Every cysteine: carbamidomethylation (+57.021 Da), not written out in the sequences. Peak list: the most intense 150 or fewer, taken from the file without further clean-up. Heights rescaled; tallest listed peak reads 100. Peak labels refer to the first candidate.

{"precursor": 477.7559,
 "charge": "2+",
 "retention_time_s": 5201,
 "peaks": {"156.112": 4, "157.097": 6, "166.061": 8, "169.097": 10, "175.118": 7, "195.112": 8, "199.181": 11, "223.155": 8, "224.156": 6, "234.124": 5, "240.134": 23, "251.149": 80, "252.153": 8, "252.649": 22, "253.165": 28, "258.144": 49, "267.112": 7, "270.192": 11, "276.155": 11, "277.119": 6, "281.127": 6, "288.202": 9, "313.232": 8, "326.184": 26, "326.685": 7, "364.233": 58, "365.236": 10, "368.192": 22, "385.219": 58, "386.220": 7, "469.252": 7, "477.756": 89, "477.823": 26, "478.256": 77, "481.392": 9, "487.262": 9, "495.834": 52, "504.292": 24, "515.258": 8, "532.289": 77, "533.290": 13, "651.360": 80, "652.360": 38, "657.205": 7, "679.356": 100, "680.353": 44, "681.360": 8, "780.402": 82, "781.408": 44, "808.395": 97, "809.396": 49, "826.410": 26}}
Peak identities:
276.155: y2
270.192: b2
385.219: b3
532.289: b4
679.356: b5
808.395: b6
258.144: y2-H2O
253.165: b2-NH3
368.192: b3-NH3
515.258: b4-NH3
504.292: a4
651.360: a5
780.402: a6
477.756: precursor 2+
277.119: internal FE
386.220: b3 iso1
478.256: precursor 2+ iso1
533.290: b4 iso1
652.360: a5 iso1
781.408: a6 iso1
809.396: b6 iso1
Top hit: LRDFFEK, 98%
PTMs: none; Formula: C45H67N11O12; Calculated monoisotopic mass: 953.4971 Da; Backbone bonds with an ion: 5 of 6; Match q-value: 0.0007; Source protein: Isocitrate dehydrogenase [NADP] (idh, Q9I0L4); Protein positions: 232-238; Protein's organism: Pseudomonas aeruginosa

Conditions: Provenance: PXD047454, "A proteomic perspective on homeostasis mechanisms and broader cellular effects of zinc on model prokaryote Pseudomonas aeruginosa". Species sampled: Pseudomonas aeruginosa PAO1. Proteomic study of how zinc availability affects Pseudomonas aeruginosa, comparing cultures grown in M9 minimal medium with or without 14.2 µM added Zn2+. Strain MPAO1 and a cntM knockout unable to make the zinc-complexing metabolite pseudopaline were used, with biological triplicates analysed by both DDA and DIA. Cell pellets lysed in HEPES/SDS, benzonase, DTT/iodoacetamide, magnetic bead (SP3-like) clean-up, trypsin digestion; C18 nanoLC 240-min gradient on Q Exactive, DDA top10 and DIA 24 m/z windows. Recorded for this sample: material: cells; medium: M9 minimal medium; time: 16 h (mid-log phase). Digestion was done with trypsin. For these measurements the instrument was Q Exactive.